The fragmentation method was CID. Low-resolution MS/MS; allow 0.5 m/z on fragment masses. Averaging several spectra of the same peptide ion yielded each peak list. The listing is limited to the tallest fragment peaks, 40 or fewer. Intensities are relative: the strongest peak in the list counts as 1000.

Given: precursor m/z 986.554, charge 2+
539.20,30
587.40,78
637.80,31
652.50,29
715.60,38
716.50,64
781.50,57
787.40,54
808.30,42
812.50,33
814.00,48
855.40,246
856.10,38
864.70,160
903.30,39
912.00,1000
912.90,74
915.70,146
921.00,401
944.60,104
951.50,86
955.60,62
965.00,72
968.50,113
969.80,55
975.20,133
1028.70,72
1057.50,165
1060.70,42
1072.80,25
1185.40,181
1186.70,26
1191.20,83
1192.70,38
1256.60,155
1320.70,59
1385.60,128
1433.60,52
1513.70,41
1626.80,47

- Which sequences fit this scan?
  - LSPQILEYLQAEQLTLL: confident

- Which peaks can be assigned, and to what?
  1185.40	b10
1057.50	b9
1256.60	b11
915.70	y8
1385.60	b12
944.60	b8
587.40	y5
1028.70	y9
716.50	y6
1320.70	y11
781.50	b7
787.40	y7
1433.60	y12
1626.80	b14
1513.70	b13
539.20	b5
652.50	b6

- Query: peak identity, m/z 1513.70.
  mz=1513.70; ion=b13; description=the first 13 residues (LSPQILEYLQAEQ), charge 1+

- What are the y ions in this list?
  y5, y6, y7, y8, y9, y11 and y12.

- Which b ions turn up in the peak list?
  b5, b6, b7, b8, b9, b10, b11, b12, b13 and b14.

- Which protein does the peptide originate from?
  Nucleoporin npp106 (npp106, O14310), residues 917 to 933.